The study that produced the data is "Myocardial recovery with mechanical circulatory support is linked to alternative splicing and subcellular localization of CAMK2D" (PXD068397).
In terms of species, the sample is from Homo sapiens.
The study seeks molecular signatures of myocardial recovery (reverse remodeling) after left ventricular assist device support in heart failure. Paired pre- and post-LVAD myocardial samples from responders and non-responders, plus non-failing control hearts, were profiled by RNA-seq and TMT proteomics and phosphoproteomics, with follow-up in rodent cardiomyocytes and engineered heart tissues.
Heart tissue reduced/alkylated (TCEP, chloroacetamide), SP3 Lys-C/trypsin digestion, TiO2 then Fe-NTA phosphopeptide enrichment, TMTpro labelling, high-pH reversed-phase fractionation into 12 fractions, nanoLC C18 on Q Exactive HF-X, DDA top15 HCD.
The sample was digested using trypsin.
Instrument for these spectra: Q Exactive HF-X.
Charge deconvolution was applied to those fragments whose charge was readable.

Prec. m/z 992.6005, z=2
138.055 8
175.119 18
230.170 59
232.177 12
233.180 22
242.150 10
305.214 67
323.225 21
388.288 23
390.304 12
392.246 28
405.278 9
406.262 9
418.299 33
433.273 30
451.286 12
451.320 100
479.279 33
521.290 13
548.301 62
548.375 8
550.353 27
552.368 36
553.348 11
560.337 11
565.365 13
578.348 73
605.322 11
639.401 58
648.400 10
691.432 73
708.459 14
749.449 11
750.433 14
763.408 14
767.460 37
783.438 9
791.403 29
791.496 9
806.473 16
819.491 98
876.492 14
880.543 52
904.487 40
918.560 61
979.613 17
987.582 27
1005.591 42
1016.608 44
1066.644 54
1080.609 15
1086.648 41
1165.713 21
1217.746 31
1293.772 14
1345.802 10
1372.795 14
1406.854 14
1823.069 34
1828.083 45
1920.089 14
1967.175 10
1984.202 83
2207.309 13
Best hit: (+304.21)-SSVLQVSVLQSTK(+304.21) (confidence 99%)
Calculated mass: 1983.1861 Da | Precursor error: +0.2 ppm | Cleavages seen: 12 of 12 | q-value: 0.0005 | Species: Homo sapiens | Order not shown by the fragments: none
Peak identities: 451.320 (y1), 552.368 (y2), 639.401 (y3), 767.460 (y4), 880.543 (y5), 979.613 (y6), 1066.644 (y7), 1165.713 (y8), 1293.772 (y9), 1406.854 (y10), 392.246 (b1), 479.279 (b2), 578.348 (b3), 691.432 (b4), 819.491 (b5), 918.560 (b6), 1005.591 (b7), 1217.746 (b9), 1345.802 (b10), 749.449 (y4-H2O), 750.433 (y4-NH3), 560.337 (b3-H2O), 987.582 (b7-H2O), 1086.648 (b8-H2O), 451.286 (a2), 550.353 (a3), 791.496 (a5), 1984.202 (p), 242.150 (internal LQ), 305.214 (cleaved tag)